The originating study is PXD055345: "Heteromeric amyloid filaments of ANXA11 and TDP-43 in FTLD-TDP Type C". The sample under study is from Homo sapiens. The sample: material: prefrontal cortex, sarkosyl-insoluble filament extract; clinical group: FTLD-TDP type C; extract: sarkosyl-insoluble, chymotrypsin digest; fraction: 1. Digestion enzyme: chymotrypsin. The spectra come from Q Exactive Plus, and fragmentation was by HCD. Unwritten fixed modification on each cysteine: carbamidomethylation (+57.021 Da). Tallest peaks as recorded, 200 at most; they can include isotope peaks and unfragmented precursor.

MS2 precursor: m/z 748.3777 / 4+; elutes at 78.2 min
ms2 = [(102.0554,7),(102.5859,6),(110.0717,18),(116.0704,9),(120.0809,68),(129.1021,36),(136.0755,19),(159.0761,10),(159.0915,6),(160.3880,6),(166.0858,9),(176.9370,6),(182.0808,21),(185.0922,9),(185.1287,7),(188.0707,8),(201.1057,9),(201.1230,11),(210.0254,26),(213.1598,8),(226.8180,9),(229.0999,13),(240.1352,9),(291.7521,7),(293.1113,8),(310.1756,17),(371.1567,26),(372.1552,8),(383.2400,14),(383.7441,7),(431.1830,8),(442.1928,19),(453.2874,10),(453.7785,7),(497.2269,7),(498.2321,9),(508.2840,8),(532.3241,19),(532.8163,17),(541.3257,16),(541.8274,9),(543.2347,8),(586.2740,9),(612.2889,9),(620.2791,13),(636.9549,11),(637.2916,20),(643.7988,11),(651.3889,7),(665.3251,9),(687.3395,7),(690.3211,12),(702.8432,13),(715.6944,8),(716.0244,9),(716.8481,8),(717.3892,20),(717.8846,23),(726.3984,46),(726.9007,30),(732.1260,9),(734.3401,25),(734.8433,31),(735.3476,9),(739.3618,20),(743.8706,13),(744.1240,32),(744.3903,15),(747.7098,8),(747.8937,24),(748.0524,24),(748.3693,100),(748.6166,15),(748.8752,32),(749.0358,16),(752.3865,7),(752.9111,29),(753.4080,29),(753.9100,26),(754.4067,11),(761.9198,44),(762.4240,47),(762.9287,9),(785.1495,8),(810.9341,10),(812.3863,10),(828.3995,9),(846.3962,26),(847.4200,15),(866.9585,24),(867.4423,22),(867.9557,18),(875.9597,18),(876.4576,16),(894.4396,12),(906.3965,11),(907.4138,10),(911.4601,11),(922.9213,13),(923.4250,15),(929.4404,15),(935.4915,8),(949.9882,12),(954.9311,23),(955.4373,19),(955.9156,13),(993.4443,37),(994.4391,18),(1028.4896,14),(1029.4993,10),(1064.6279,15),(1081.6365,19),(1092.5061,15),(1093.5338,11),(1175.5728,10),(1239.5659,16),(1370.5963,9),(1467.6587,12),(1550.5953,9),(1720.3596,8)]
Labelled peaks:
182.0808,y1
310.1756,y2
690.3211,y5
846.3962,y7
993.4443,y8
497.2269,y8(2+)
1092.5061,y9
1239.5659,y10
1370.5963,y11
1467.6587,y12
734.3401,y12(2+)
906.3965,y16(2+)
954.9311,y17(2+)
636.9549,y17(3+)
935.4915,y26(3+)
1081.6365,b11
541.3257,b11(2+)
726.3984,b15(2+)
761.9198,b16(2+)
508.2840,b16(3+)
875.9597,b18(2+)
828.3995,y7-18
929.4404,y8-64
1175.5728,y10-64
453.2874,b9-18(2+)
453.7785,b9-17(2+)
1064.6279,b11-17
532.3241,b11-18(2+)
532.8163,b11-17(2+)
717.3892,b15-18(2+)
717.8846,b15-17(2+)
752.9111,b16-18(2+)
753.4080,b16-17(2+)
866.9585,b18-18(2+)
867.4423,b18-17(2+)
732.1260,parent-64(4+)
743.8706,parent-17(4+)
159.0761,int. SA
185.0922,int. PS
201.1057,int. PM-28
201.1230,int. IS
213.1598,int. VI
229.0999,int. PM
371.1567,int. PSAD
442.1928,int. PSADA
102.0554,imm. E
110.0717,imm. H
120.0809,imm. F
136.0755,imm. Y
541.8274,b11(2+) isotope
637.2916,y17(3+) isotope
726.9007,b15(2+) isotope
734.8433,y12(2+) isotope
735.3476,y12(2+) 2nd isotope
744.1240,parent-17(4+) isotope
753.9100,b16-17(2+) isotope
754.4067,b16-17(2+) 2nd isotope
762.4240,b16(2+) isotope
762.9287,b16(2+) 2nd isotope
876.4576,b18(2+) isotope
955.4373,y17(2+) isotope
994.4391,y8 isotope
Top candidate: QGGAKRVIISAPSADAPMFVM(+15.99)GVNHEKY at M+1
Confidence: fairly confident, 90%
Other possibilities: none close
Monoisotopic mass: 2988.4950 Da
Bond coverage: 13 of 27
Source protein: Glyceraldehyde-3-phosphate dehydrogenase (GAPDH, P04406)
Residues: 113-140
Taxon: Homo sapiens
Measured neutral mass: 2989.482 Da (M+1 peak)
Residues the ladder does not order: Q1-G2, G3-A11, S13-D15, G22-V23, N24-E26